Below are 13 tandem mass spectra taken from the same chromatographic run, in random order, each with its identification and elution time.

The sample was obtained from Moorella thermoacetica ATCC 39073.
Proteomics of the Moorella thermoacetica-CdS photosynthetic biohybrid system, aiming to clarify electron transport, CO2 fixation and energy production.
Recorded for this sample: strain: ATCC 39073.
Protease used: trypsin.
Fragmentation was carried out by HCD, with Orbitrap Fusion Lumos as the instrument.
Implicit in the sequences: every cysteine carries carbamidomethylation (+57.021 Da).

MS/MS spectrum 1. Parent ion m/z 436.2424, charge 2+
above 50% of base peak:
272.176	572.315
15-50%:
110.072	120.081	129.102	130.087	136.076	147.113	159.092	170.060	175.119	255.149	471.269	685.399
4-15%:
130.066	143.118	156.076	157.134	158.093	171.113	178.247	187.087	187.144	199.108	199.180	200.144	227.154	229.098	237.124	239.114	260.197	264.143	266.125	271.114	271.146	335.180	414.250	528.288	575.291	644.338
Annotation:
y1-NH3+: 158.093
immonium W: 159.092
y1+: 175.119
a2+: 272.176
y4+: 414.250
y5+: 471.269
y6+: 572.315
y7+: 685.399
Sequence: WITGPAAR
Confidence: near certain
Eluted at 32.9 min

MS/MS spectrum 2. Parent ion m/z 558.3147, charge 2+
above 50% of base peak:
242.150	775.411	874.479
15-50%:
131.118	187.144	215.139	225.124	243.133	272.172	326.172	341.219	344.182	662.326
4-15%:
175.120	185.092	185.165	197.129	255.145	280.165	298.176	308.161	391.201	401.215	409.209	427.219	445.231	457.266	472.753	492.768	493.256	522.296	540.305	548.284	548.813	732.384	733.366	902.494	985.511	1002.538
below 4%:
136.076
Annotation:
y1+: 175.120
b2-NH3+: 225.124
b2+: 242.150
y2-NH3+: 255.145
y2+: 272.172
b3+: 341.219
y3+: 401.215
y8-H2O++: 492.768
y8-NH3++: 493.256
y4+: 548.284
y5+: 662.326
y6+: 775.411
y7+: 874.479
y8-NH3+: 985.511
y8+: 1002.538
Sequence: LQVLNFEPR
Confidence: very likely
Eluted at 67.6 min

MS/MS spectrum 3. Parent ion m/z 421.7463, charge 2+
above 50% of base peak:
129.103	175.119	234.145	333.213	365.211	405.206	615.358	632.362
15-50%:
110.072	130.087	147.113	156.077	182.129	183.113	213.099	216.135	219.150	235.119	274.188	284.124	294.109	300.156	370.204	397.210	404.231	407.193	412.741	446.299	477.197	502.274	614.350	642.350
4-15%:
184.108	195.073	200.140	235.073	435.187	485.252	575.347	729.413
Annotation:
y1+: 175.119
a2+: 200.140
y2+: 274.188
p-H2O++: 412.741
y4-NH3+: 485.252
y4+: 502.274
y5+: 615.358
Sequence: QVINNVR
Confidence: near certain
Probably mixed in: NPGEIVSK, 2+, precursor 422.23. Ions: y1+ 147.113, y2+ 234.145, y3+ 333.213, y4+ 446.299, y6+ 632.362, y7+ 729.413
Eluted at 14.6 min

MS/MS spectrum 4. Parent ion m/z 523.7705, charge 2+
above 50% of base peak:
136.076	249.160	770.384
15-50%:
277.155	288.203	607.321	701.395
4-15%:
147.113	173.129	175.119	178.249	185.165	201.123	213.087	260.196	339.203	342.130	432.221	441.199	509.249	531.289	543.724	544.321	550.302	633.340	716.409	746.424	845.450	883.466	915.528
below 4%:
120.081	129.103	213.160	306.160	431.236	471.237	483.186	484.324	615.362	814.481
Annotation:
immonium F: 120.081
immonium Y: 136.076
y1+: 175.119
a2+: 249.160
b2+: 277.155
y2+: 288.203
YGFD internal: 483.186
y4+: 550.302
y5+: 607.321
y6+: 770.384
y7+: 883.466
Sequence: YLYGFDIR
Confidence: near certain
Eluted at 77.9 min

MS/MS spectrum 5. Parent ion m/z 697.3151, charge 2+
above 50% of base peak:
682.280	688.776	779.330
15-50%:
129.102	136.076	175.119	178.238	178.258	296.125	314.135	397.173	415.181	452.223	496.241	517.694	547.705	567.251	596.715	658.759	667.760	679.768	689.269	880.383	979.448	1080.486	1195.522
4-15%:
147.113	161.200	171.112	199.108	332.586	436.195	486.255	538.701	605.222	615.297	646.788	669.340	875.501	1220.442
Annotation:
immonium Y: 136.076
a2+: 171.112
y1+: 175.119
b2+: 199.108
b3-H2O+: 296.125
b3+: 314.135
b4-H2O+: 397.173
b4+: 415.181
y3+: 452.223
b5-H2O+: 496.241
y4+: 567.251
PDDYN internal: 605.222
b6+: 615.297
y11++: 646.788
y5+: 682.280
y6+: 779.330
y7+: 880.383
y8+: 979.448
y9+: 1080.486
y10+: 1195.522
Sequence: TPDTVTPDDYNR
Confidence: near certain
Eluted at 26.7 min

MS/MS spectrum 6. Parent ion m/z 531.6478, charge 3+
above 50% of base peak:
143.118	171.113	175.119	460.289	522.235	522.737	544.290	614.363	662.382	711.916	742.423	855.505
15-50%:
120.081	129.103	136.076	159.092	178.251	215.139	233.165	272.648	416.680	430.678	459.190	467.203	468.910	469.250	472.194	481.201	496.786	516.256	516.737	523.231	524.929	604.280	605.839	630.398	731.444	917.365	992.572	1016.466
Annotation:
immonium F: 120.081
a2+: 143.118
b2+: 171.113
y1+: 175.119
y8++: 496.786
y10++: 605.839
y5+: 614.363
y11++: 662.382
y12++: 711.916
y6+: 742.423
y7+: 855.505
y8+: 992.572
Sequence: AVVLAFHLQPTQLR
Confidence: near certain
Eluted at 70.5 min

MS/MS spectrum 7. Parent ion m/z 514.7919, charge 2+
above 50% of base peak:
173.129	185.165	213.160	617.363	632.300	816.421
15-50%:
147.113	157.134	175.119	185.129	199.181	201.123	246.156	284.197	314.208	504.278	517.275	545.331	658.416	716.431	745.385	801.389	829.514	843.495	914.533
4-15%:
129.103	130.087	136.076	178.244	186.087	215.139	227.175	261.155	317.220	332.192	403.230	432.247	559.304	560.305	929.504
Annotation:
LA-CO internal: 157.134
y1+: 175.119
LA internal: 185.129
a2+: 185.165
b2+: 213.160
y2+: 246.156
b3+: 284.197
y5+: 517.275
y6+: 632.300
y7+: 745.385
y8+: 816.421
y9+: 929.504
Sequence: VLALDGVDAR
Confidence: near certain
Probably mixed in: SILVLTAANK, 2+, precursor 515.32. Ions: y1+ 147.113, b2+ 201.123, y2+ 261.155, b3+ 314.208, y3+ 332.192, y4+ 403.230, y5+ 504.278, y6+ 617.363, y7+ 716.431, y8+ 829.514
Eluted at 48.1 min

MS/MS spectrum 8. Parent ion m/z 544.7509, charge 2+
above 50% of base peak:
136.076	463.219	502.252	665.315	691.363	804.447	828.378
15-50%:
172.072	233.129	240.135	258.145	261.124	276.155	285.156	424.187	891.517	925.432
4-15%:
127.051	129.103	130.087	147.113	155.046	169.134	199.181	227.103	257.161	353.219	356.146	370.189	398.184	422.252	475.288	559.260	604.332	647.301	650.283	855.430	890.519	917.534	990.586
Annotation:
y1-H2O+: 129.103
y1-NH3+: 130.087
immonium Y: 136.076
y1+: 147.113
PE internal: 227.103
a2+: 233.129
y2-H2O+: 258.145
b2+: 261.124
y2+: 276.155
PEE internal: 356.146
b3+: 424.187
y7++: 463.219
y4+: 502.252
y5-H2O+: 647.301
PYYPE internal: 650.283
y5+: 665.315
y6+: 828.378
y7+: 925.432
Sequence: YPYYPEEK
Confidence: near certain
Probably mixed in: GNLLSETQVK, 2+, precursor 544.80. Ions: b2+ 172.072, b3+ 285.156, y4+ 475.288, y5+ 604.332, y6+ 691.363, y7+ 804.447, y8+ 917.534
Eluted at 37.5 min

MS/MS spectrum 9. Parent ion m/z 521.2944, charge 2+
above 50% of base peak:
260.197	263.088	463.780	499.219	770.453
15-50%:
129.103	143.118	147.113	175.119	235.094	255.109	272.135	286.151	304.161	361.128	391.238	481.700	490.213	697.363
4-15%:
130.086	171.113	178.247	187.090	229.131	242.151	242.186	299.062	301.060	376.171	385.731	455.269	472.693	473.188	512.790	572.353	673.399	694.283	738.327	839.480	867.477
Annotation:
y1+: 175.119
y2-NH3+: 229.131
AVA internal: 242.151
b2-NH3+: 255.109
b2+: 272.135
y8++: 385.731
y9-NH3++: 455.269
y9++: 463.780
y7+: 673.399
b7+: 697.363
y8+: 770.453
a9+: 839.480
b9+: 867.477
Sequence: DRPSAVAVAR
Confidence: near certain
Eluted at 13.4 min

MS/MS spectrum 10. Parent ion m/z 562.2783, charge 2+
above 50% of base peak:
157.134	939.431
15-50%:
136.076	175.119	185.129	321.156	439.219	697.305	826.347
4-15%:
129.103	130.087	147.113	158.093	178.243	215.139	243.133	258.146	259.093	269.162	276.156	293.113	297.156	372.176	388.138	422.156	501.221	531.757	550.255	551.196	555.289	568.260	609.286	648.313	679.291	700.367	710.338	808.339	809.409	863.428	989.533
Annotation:
y1-H2O+: 129.103
y1-NH3+: 130.087
immonium Y: 136.076
y1+: 147.113
a2+: 157.134
b2+: 185.129
LE-CO internal: 215.139
LE internal: 243.133
y2-H2O+: 258.146
EE internal: 259.093
y2+: 276.156
EY internal: 293.113
LEE internal: 372.176
EEE internal: 388.138
EEY internal: 422.156
y3+: 439.219
LEEE internal: 501.221
y4-H2O+: 550.255
EEEY internal: 551.196
y4+: 568.260
y5-H2O+: 679.291
y5+: 697.305
y6-H2O+: 808.339
y6+: 826.347
y7+: 939.431
Sequence: AILEEEYEK
Confidence: near certain
Eluted at 35.6 min

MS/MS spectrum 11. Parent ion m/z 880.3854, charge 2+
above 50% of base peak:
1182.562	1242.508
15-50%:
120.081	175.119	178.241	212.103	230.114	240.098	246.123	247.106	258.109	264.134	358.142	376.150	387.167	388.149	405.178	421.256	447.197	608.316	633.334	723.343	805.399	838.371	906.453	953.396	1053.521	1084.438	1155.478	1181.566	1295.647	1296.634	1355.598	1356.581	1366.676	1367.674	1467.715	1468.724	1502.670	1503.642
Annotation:
immonium F: 120.081
y1+: 175.119
a2+: 230.114
b2-H2O+: 240.098
b2+: 258.109
b3-H2O+: 387.167
b3-NH3+: 388.149
b3+: 405.178
y5+: 608.316
y6+: 723.343
y7+: 838.371
y8+: 953.396
y9+: 1084.438
y10+: 1155.478
y11+: 1242.508
y12+: 1355.598
y13+: 1502.670
Sequence: QEFISAMDDDFNTAR
Confidence: near certain
Eluted at 80.6 min

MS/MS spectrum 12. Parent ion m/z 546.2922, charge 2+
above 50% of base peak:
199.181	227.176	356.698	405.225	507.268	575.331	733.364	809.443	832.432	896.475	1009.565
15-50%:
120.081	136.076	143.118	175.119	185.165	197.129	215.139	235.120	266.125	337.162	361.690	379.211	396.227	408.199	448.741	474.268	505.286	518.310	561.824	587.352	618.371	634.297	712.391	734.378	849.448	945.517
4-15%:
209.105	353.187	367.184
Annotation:
immonium F: 120.081
y1+: 175.119
a2+: 215.139
y4+: 474.268
y5+: 587.352
y7-NH3+: 832.432
y7+: 849.448
y8-NH3+: 945.517
Sequence: EIDFIIEGR
Confidence: near certain
Probably mixed in: VAAHQPEVIIIISPHGPVFR, 4+, precursor 545.81. Ions: b4+ 379.211, b5+ 507.268, y4+ 518.310, y5+ 575.331, y6+ 712.391, b7+ 733.364, y7+ 809.443, y8+ 896.475
Eluted at 74.9 min

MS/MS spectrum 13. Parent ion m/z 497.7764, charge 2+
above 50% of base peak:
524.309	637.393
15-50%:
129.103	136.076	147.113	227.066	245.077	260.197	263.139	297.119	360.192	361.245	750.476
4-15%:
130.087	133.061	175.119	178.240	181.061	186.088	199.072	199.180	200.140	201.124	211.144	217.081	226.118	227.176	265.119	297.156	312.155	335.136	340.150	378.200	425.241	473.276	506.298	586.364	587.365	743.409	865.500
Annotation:
y1-H2O+: 129.103
y1-NH3+: 130.087
immonium Y: 136.076
y1+: 147.113
II-CO internal: 199.180
a2+: 217.081
b2-H2O+: 227.066
II internal: 227.176
b2+: 245.077
y2+: 260.197
YT internal: 265.119
b3-H2O+: 340.150
IYT-H2O internal: 360.192
y3+: 361.245
IYT internal: 378.200
y4-H2O+: 506.298
y4+: 524.309
y5+: 637.393
y6+: 750.476
y7+: 865.500
Sequence: EDIIYTIK
Confidence: near certain
Eluted at 53.2 min